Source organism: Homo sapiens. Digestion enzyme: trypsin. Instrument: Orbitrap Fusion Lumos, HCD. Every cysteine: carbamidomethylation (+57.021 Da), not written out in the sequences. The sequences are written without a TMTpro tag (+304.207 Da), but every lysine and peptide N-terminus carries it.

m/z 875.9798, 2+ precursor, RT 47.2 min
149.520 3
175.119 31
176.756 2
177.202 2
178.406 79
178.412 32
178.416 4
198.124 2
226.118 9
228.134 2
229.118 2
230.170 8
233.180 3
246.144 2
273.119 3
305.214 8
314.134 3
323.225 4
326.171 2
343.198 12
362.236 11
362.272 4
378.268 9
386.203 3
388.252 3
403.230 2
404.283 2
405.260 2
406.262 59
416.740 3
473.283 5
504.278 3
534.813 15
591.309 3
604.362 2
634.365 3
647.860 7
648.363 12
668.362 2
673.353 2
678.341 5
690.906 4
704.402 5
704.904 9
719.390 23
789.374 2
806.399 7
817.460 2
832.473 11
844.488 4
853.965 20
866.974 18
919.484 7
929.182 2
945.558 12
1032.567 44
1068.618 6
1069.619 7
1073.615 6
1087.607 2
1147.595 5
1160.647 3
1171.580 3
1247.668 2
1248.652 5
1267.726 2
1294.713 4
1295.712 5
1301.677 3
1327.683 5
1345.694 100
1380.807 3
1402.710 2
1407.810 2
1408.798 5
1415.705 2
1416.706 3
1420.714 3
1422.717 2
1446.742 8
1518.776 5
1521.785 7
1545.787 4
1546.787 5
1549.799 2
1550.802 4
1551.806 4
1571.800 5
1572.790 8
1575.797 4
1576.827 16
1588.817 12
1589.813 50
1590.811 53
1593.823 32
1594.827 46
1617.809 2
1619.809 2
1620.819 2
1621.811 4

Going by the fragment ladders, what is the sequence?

The precursor appears at m/z 875.9798 with charge 2+; its neutral mass is 1749.945 Da.

Start at 19.018 (water plus a proton) and follow the y series from the C-terminus:
y1 175.119: +156.101 = R
y3 403.230: +228.111 = possibly D + L/I, or E + V, or M + P
y4 504.278: +101.048 = T
y5 591.309: +87.031 = S
y6 678.341: +87.032 = S
y7 806.399: +128.058 = Q
y8 919.484: +113.085 = L/I
y9 1032.567: +113.083 = L/I
y10 1147.595: +115.028 = D
y11 1248.652: +101.057 = T
y12 1345.694: +97.042 = P
Delta (MH+ - last y): 405.26 = T with the terminal +304.21

The b ladder begins at 1.007 (a proton) and is read from the N-terminus:
b1 406.262: +405.255 = T with the terminal +304.21
b3 604.362: +198.100 = possibly P + T
b4 719.390: +115.028 = D
b5 832.473: +113.083 = L/I
b6 945.558: +113.085 = L/I
b7 1073.615: +128.057 = Q
b8 1160.647: +87.032 = S
b9 1247.668: +87.021 = S
b ion 1576.827: +329.159 = unidentified residues
From the last b ion to the whole peptide (MH+ - H2O): 156.11 = R

From these steps alone: TPTDLLQSST[228.111 Da]R. Mass does not tell L from I, so L stands for either.

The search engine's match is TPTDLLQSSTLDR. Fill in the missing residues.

LD weighs 228.111, for the gap of 228.111.
Calculated mass 1749.943 Da; observed 1749.945 Da.

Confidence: confident, 99%
Annotated peaks: {"y1": 175.119, "y3": 403.230, "y4": 504.278, "y5": 591.309, "y6": 678.341, "y7": 806.399, "y8": 919.484, "y9": 1032.567, "y10": 1147.595, "y11": 1248.652, "y12": 1345.694, "y12^2": 673.353, "b1": 406.262, "b3": 604.362, "b4": 719.390, "b5": 832.473, "b6": 945.558, "b7": 1073.615, "b8": 1160.647, "b9": 1247.668, "b12": 1576.827, "y2-17": 273.119, "y3-17": 386.203, "y7-17": 789.374, "y12-18": 1327.683, "a1": 378.268, "parent-18^2": 866.974, "int. PTD": 314.134, "int. PTDLLQ": 668.362, "tag ion": 305.214}